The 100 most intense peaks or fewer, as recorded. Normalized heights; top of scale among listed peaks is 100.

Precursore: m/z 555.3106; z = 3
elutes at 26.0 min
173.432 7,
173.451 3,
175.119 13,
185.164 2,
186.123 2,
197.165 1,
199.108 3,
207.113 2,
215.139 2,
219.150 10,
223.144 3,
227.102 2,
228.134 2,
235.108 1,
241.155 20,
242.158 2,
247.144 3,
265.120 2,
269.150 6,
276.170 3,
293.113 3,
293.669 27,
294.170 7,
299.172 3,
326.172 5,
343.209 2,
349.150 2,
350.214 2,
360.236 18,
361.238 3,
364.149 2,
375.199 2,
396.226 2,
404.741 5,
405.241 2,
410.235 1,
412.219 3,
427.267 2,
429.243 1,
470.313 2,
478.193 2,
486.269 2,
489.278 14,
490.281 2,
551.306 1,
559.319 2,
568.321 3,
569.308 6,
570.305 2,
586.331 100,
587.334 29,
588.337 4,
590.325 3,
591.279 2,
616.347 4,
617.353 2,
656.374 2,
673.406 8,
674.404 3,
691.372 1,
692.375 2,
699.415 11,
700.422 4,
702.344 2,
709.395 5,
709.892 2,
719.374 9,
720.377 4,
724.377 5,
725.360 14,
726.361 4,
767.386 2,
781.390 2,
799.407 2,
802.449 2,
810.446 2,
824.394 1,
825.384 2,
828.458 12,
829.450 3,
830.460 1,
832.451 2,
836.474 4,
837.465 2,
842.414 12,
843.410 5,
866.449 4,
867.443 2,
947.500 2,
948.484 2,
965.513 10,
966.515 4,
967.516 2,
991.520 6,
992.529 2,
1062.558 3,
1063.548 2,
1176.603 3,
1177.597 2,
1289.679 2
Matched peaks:
y(1): 175.119
y(3): 360.236
y(4): 489.278
y(5): 586.331
y(5)²⁺: 293.669
y(6): 699.415
y(6)²⁺: 350.214
y(7): 828.458
y(8): 991.520
y(9): 1062.558
y(10): 1176.603
y(11): 1289.679
y(12)²⁺: 709.395
b(2): 247.144
b(6): 673.406
b(7): 836.474
b(8): 965.513
y(3)-NH3: 343.209
y(5)-H2O: 568.321
y(5)-NH3: 569.308
y(7)-H2O: 810.446
b(4)-H2O: 470.313
b(6)-NH3: 656.374
b(8)-H2O: 947.500
b(8)-NH3: 948.484
a(2): 219.150
internal GK: 186.123
internal PE-CO: 199.108
internal AY-CO: 207.113
internal PE: 227.102
internal LN: 228.134
internal AY: 235.108
internal YE-CO: 265.120
internal FK: 276.170
internal YE: 293.113
internal LNA: 299.172
internal NAY: 349.150
internal AYE: 364.149
internal PEGK: 412.219
internal KLNA: 427.267
internal NAYE: 478.193
y(5)²⁺ isotope: 294.170
y(3) isotope: 361.238
y(4) isotope: 490.281
y(5) isotope: 587.334
y(5) 2nd isotope: 588.337
b(6) isotope: 674.404
y(6) isotope: 700.422
y(12)²⁺ isotope: 709.892
b(8) isotope: 966.515
b(8) 2nd isotope: 967.516
y(8) isotope: 992.529
y(10) isotope: 1177.597
Best candidate: VFKLNAYEIPEGKR
Conf.: 99%
Modifications: none | Calculated mass: 1662.9093 Da | Mass error: +0.4 ppm | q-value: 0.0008 | Protein match: DNA gyrase subunit A (gyrA, Q18C90) | Protein positions: 563-576 | Residues the ladder does not order: V1-F2, G12-K13

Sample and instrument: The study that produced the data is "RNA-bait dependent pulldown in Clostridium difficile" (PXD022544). The origin of the sample is Clostridioides difficile 630. Proteins were cut into peptides with trypsin. Note that the data were acquired on Orbitrap Fusion with HCD fragmentation.